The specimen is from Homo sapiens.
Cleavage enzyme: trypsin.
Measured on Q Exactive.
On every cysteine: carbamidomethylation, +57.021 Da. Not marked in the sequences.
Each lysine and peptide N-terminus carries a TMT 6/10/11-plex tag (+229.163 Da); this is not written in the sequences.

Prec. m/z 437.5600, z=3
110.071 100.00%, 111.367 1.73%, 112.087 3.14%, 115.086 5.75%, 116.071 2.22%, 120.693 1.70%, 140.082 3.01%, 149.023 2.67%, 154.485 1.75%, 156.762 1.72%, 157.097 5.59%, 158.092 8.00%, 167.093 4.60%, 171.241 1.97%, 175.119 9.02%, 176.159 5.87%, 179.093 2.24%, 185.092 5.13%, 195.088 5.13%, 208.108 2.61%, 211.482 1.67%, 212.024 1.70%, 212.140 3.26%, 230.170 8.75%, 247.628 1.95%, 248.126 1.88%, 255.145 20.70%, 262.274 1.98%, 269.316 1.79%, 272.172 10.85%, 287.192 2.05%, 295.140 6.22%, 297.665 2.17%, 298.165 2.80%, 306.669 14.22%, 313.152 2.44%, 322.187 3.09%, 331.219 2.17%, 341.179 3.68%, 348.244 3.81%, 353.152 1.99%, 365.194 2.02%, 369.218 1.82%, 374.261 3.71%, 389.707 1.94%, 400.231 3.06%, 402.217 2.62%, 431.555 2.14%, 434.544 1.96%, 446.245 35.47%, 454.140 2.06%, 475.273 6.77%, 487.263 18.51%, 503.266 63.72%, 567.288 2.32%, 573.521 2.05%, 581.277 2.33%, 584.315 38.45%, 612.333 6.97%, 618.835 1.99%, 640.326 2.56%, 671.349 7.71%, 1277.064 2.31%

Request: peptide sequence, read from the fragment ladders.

With m/z 437.5600 and charge 3+, the precursor has a neutral mass of 1309.658 Da.

The y ions, taken from the C-terminus, build up from water plus a proton (19.018):
y1 175.119: +156.101 = R
y2 272.172: +97.053 = P
y3 400.231: +128.059 = Q
y4 487.263: +87.032 = S
y5 584.315: +97.052 = P
y6 671.349: +87.034 = S
What is left from the last y ion to MH+: 639.32 = a gap of unknown composition

Beginning at a proton (1.007), read the b ions from the N-terminus:
b1 331.219: +330.212 = T with the terminal +229.16
b2 446.245: +115.026 = tentatively D
b3 503.266: +57.021 = G
b4 640.326: +137.060 = H

Sequence with mass gaps: T<gap 115.026>GHSPSQPR.

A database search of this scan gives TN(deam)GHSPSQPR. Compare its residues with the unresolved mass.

The gap of 115.026 is N(deam), calculated 115.027.
Its calculated mass is 1309.658 Da, and the precursor gives 1309.658.

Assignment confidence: very high
Ions assigned: H immonium (110.071), R-NH3 immonium (112.087), internal-SP-CO (157.097), y1-NH3 (158.092), internal-GH-CO (167.093), y1 (175.119), internal-SP (185.092), internal-GH (195.088), tag ion (230.170), y2-NH3 (255.145), y2 (272.172), internal-PSQ-H2O (295.140), internal-PSQ (313.152), b1 (331.219), y3 (400.231), precursor-H2O³⁺ (431.555), b2 (446.245), a3 (475.273), y4 (487.263), b3 (503.266), y5-NH3 (567.288), y5 (584.315), a4 (612.333), b4 (640.326), y6 (671.349)